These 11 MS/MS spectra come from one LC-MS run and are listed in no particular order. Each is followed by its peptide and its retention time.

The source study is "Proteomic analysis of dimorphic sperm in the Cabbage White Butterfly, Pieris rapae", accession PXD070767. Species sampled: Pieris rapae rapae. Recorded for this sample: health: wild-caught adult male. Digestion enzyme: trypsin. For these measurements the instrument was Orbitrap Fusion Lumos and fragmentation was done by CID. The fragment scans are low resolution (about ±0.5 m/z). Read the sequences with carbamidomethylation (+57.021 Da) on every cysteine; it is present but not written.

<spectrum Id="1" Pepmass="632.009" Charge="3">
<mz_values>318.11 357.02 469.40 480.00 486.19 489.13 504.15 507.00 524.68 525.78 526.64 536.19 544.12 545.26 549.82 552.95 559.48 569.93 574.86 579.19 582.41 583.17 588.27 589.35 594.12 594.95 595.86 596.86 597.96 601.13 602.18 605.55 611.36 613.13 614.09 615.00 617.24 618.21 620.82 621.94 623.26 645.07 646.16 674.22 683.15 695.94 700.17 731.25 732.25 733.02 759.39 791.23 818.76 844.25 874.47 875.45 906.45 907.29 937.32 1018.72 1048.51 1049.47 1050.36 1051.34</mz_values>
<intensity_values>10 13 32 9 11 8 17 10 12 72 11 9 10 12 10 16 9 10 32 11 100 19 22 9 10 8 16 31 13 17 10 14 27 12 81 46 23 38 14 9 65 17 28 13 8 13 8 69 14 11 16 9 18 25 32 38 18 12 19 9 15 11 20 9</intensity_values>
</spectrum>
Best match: RPIEYMFLILNDEIK (prob. 0.99)
Fragment matches: 504.15 [y4]; 618.21 [y5]; 731.25 [y6]; 552.95 [y9^2]; 937.32 [b7]; 469.40 [b7^2]; 1050.36 [b8]; 525.78 [b8^2]; 582.41 [b9^2]; 695.94 [b11^2]; 874.47 [b14^2]; 601.13 [y5-17]; 732.25 [y6+i]; 1051.34 [b8+i]
Retention time: 94.2 min

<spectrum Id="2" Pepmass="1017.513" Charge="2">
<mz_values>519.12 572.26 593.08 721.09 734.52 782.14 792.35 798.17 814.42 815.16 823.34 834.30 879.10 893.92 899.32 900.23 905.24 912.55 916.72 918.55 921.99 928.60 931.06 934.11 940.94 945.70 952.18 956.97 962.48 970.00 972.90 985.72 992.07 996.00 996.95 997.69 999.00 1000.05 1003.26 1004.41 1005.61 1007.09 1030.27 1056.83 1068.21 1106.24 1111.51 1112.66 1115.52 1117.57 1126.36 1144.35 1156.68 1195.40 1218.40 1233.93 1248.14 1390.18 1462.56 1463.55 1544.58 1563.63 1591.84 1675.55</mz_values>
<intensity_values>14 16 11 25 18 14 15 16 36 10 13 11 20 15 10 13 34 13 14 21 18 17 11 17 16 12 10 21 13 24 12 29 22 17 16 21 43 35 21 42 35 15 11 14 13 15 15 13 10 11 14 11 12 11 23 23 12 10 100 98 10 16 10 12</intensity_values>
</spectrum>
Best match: VEELTPFTIVALQECER (prob. 0.99)
Fragment matches: 593.08 [y4]; 721.09 [y5]; 834.30 [y6]; 905.24 [y7]; 1004.41 [y8]; 1117.57 [y9]; 1218.40 [y10]; 1462.56 [y12]; 1563.63 [y13]; 572.26 [b5]; 1030.27 [b9]; 798.17 [b7-18]; 899.32 [b8-18]; 1111.51 [b10-18]; 1112.66 [b10-18+i]; 1463.55 [y12+i]
Retention time: 93.7 min

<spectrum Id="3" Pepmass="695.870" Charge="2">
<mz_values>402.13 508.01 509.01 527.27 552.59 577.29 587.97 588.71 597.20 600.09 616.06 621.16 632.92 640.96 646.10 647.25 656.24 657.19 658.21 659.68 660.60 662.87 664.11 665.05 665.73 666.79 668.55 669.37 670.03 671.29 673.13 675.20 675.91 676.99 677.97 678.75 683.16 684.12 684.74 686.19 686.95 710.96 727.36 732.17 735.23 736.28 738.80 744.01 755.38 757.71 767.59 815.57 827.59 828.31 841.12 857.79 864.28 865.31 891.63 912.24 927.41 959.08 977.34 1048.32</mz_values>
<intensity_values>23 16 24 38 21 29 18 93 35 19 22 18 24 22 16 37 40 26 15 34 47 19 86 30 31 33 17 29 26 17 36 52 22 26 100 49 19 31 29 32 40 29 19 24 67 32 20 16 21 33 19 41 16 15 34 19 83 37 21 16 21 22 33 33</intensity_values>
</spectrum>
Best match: TLQALEADFNIR (prob. 0.99)
Fragment matches: 402.13 [y3]; 664.11 [y5]; 735.23 [y6]; 864.28 [y7]; 977.34 [y8]; 1048.32 [y9]; 588.71 [y10^2]; 527.27 [b5]; 656.24 [b6]; 727.36 [b7]; 686.95 [precursor-18^2]; 665.05 [y5+i]; 736.28 [y6+i]; 865.31 [y7+i]
Retention time: 81.9 min

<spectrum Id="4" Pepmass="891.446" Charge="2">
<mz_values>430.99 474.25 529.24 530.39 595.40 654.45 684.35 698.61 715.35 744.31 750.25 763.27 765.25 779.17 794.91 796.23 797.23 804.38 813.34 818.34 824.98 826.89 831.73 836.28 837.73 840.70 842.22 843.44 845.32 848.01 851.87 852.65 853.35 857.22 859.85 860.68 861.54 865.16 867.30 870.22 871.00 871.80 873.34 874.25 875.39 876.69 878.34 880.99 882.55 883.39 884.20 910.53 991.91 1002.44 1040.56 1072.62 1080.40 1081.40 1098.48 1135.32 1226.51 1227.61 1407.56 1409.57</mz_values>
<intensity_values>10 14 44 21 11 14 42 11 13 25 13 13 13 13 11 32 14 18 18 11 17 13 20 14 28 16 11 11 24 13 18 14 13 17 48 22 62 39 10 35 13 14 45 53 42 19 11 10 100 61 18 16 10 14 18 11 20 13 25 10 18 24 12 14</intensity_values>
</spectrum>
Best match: FFCTGEVKEPIVNNK (prob. 0.99)
Fragment matches: 474.25 [y4]; 684.35 [y6]; 813.34 [y7]; 1040.56 [y9]; 1226.51 [y11]; 744.31 [y13^2]; 1098.48 [b9]; 1407.56 [b12]; 1080.40 [b9-18]; 882.55 [precursor-18^2]
Retention time: 56.9 min

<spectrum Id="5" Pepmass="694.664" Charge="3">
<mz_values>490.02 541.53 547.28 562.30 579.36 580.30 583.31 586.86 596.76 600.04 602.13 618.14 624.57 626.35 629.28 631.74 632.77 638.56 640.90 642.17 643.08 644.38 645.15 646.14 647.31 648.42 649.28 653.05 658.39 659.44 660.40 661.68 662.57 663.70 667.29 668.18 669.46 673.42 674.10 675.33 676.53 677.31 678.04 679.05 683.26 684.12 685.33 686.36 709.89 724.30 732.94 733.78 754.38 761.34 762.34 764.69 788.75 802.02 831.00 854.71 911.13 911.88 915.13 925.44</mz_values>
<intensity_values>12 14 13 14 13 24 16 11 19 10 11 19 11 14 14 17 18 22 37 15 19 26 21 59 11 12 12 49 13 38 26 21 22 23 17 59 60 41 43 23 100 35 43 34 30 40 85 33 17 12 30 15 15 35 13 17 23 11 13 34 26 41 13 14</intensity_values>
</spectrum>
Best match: M(ox)LNDQPSKNNYDLSDIAK (prob. 0.99)
Fragment matches: 761.34 [y7]; 640.90 [y11^2]; 732.94 [y13^2]; 854.71 [y15^2]; 911.88 [y16^2]; 618.14 [b5]; 646.14 [y6 or y17^3]; 762.34 [y7+i]
Retention time: 59.1 min

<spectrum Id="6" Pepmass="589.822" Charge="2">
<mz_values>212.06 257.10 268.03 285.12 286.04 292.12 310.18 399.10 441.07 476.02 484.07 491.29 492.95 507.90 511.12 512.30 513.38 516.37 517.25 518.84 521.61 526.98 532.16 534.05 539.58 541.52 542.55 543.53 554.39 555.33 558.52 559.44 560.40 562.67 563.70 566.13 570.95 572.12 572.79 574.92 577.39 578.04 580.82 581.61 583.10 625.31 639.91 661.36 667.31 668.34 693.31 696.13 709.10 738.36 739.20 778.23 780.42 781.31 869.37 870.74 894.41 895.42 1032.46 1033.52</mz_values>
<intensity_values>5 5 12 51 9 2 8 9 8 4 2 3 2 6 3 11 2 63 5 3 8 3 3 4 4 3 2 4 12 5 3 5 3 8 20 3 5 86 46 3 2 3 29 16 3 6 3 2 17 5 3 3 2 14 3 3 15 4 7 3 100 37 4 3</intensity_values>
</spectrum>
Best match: FHNLLLMYK (prob. 0.99)
Fragment matches: 310.18 [y2]; 441.07 [y3]; 554.39 [y4]; 667.31 [y5]; 780.42 [y6]; 894.41 [y7]; 516.37 [y8^2]; 285.12 [b2]; 399.10 [b3]; 512.30 [b4]; 625.31 [b5]; 738.36 [b6]; 869.37 [b7]; 1032.46 [b8]; 292.12 [y2-18]; 268.03 [b2-17]; 257.10 [a2]; 580.82 [precursor-18^2]; 513.38 [b4+i]; 555.33 [y4+i]; 668.34 [y5+i]; 739.20 [b6+i]; 781.31 [y6+i]; 895.42 [y7+i]
Retention time: 67.6 min

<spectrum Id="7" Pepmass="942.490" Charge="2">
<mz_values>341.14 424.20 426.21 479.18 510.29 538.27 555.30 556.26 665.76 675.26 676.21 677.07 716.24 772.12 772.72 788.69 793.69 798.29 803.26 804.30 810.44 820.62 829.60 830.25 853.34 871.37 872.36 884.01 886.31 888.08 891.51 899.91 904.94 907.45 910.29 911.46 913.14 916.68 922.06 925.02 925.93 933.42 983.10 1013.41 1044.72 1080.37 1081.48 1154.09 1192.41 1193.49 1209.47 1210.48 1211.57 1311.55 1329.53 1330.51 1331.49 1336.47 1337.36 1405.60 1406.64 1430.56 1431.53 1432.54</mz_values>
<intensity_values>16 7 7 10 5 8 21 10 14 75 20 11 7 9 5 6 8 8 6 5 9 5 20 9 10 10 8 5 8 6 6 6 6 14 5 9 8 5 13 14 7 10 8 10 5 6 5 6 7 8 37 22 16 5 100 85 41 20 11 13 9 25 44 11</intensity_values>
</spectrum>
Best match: IINITPSNCPVPVNMSK (prob. 0.99)
Fragment matches: 479.18 [y4]; 675.26 [y6]; 871.37 [y8]; 1329.53 [y12]; 665.76 [y12^2]; 1430.56 [y13]; 829.60 [y15^2]; 341.14 [b3]; 555.30 [b5]; 1013.41 [b9]; 1209.47 [b11]; 1405.60 [b13]; 1311.55 [y12-18]; 538.27 [b5-17]; 426.21 [a4]; 853.34 [b8 or y8-18]; 933.42 [precursor-18^2]; 556.26 [b5+i]; 676.21 [y6+i]; 1210.48 [b11+i]; 1330.51 [y12+i]; 1406.64 [b13+i]
Retention time: 70.8 min

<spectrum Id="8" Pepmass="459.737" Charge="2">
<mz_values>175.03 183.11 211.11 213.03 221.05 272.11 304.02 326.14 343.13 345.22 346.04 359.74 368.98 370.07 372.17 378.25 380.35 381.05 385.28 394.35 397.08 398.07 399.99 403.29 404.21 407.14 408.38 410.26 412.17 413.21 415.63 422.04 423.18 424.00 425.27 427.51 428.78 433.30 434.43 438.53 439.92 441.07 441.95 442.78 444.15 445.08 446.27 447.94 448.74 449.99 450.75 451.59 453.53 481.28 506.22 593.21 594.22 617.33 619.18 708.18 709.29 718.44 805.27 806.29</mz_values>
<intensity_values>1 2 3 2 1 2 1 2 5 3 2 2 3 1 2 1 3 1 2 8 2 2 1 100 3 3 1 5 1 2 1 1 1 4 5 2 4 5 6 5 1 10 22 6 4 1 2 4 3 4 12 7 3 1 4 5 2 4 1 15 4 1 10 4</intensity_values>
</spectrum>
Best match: IPDSYAPR (prob. 0.99)
Fragment matches: 343.13 [y3]; 506.22 [y4]; 593.21 [y5]; 708.18 [y6]; 805.27 [y7]; 403.29 [y7^2]; 211.11 [b2]; 183.11 [a2]; 450.75 [precursor-18^2]; 594.22 [y5+i]; 709.29 [y6+i]; 806.29 [y7+i]
Retention time: 42.2 min

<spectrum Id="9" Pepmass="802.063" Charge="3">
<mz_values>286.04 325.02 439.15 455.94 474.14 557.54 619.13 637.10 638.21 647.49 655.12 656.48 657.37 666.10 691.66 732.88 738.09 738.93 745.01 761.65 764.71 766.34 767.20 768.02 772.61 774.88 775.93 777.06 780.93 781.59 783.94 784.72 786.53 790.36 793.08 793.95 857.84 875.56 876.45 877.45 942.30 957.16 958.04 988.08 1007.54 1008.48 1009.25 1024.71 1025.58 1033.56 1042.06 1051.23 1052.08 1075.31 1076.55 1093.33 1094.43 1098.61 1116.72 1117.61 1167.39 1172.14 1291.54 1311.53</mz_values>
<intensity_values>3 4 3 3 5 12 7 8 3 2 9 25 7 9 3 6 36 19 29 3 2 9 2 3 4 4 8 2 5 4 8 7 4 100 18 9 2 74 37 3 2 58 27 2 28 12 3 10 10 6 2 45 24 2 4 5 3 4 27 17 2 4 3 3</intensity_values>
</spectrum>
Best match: ATMSTYFQYPTPEIQEELKK (prob. 0.99)
Fragment matches: 557.54 [y9^2]; 656.48 [y11^2]; 738.09 [y12^2]; 875.56 [y14^2]; 957.16 [y15^2]; 1007.54 [y16^2]; 1051.23 [y17^2]; 1116.72 [y18^2]; 745.01 [y18^3]; 655.12 [b6]; 1093.33 [b9]; 1291.54 [b11]; 793.08 [y13-18^2]; 286.04 [b3-18]; 474.14 [b5-18]; 637.10 [b6-18 or b11-18^2]; 1094.43 [b9+i]
Retention time: 76.0 min

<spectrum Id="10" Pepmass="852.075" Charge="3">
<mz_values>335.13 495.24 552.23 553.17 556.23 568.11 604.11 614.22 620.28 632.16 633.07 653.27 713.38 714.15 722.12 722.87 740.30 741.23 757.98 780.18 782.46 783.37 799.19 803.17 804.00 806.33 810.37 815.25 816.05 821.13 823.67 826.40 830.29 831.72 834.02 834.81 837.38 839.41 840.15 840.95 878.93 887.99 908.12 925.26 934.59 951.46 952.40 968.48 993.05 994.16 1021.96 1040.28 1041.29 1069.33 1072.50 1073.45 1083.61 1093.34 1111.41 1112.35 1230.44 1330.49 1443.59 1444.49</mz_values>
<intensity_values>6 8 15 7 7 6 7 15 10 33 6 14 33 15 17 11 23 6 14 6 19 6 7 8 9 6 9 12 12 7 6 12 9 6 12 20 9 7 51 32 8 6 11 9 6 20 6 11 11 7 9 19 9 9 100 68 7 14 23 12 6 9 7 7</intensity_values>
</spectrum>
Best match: LGVTGQLLGETCTIADANSTGCSTK (prob. 0.99)
Fragment matches: 335.13 [y3]; 495.24 [y4]; 552.23 [y5]; 653.27 [y6]; 740.30 [y7]; 925.26 [y9]; 1040.28 [y10]; 1111.41 [y11]; 782.46 [b8]; 839.41 [b9]; 968.48 [b10]; 1443.59 [b14]; 722.87 [b14^2]; 757.98 [b15^2]; 815.25 [b16^2]; 908.12 [b18^2]; 837.38 [y8-17]; 1093.34 [y11-18]; 934.59 [y18-18^2]; 1083.61 [y21-18^2]; 713.38 [b14-18^2]; 806.33 [b16-18^2]; 993.05 [b20-18^2]; 951.46 [b19^2 or b10-17]; 553.17 [y5+i]; 741.23 [y7+i]; 783.37 [b8+i]; 1041.29 [y10+i]; 1112.35 [y11+i]; 1444.49 [b14+i]
Retention time: 75.9 min

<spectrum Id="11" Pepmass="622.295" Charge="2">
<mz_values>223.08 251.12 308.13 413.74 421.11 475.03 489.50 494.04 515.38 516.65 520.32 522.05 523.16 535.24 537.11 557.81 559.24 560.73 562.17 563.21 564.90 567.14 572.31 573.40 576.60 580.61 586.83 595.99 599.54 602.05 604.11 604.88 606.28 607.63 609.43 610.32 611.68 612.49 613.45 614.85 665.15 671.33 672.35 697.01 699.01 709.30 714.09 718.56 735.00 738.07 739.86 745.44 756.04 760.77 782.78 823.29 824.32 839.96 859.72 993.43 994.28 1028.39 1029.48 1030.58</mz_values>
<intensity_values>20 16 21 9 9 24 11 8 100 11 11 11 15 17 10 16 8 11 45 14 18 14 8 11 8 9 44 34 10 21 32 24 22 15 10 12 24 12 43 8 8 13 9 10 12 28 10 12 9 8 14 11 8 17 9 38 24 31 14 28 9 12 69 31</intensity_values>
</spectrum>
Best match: SYGLNFSWNR (prob. 0.99)
Fragment matches: 562.17 [y4]; 709.30 [y5]; 823.29 [y6]; 993.43 [y8]; 251.12 [b2]; 308.13 [b3]; 421.11 [b4]; 535.24 [b5]; 223.08 [a2]; 613.45 [precursor-18^2]; 563.21 [y4+i]; 824.32 [y6+i]; 994.28 [y8+i]
Retention time: 76.0 min